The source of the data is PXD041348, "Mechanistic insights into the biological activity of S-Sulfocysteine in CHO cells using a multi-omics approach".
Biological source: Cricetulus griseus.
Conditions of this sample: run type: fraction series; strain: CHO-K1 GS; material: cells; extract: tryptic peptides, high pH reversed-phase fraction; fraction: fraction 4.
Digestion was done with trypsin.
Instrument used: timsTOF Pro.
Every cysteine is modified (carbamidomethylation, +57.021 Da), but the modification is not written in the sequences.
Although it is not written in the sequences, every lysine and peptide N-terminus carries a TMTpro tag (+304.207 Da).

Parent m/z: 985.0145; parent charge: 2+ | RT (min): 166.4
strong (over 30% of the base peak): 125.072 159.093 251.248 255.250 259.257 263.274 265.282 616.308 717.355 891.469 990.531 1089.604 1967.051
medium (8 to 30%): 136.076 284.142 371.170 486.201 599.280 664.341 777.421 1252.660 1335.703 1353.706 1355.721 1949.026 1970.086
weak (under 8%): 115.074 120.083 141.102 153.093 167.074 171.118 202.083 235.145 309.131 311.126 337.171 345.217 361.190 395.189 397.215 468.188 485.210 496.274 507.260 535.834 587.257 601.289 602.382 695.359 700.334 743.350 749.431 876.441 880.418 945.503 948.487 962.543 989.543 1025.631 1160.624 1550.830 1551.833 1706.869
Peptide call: MNNINVVYTPWSNL
Match confidence: 0.99
Precursor error: +2.3 ppm
Matched intensity: 46%
Backbone bonds with an ion: 7 of 13
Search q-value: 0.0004
Measured neutral mass: 1968.014 Da
Peptide ends: one end was not made by the enzyme
Residues the ladder does not order: M1-N3, P10-L14
Interpreted peaks:
| m/z | ion |
|---|---|
| 616.308 | y5 |
| 717.355 | y6 |
| 880.418 | y7 |
| 664.341 | b3 |
| 777.421 | b4 |
| 891.469 | b5 |
| 990.531 | b6 |
| 1089.604 | b7 |
| 1252.660 | b8 |
| 1353.706 | b9 |
| 599.280 | y5-NH3 |
| 700.334 | y6-NH3 |
| 1335.703 | b9-H2O |
| 1706.869 | b12-NH3 |
| 749.431 | a4 |
| 962.543 | a6 |
| 202.083 | int SN |
| 371.170 | int PWS |
| 485.210 | int PWSN |
| 136.076 | Imm-Y |
| 159.093 | Imm-W |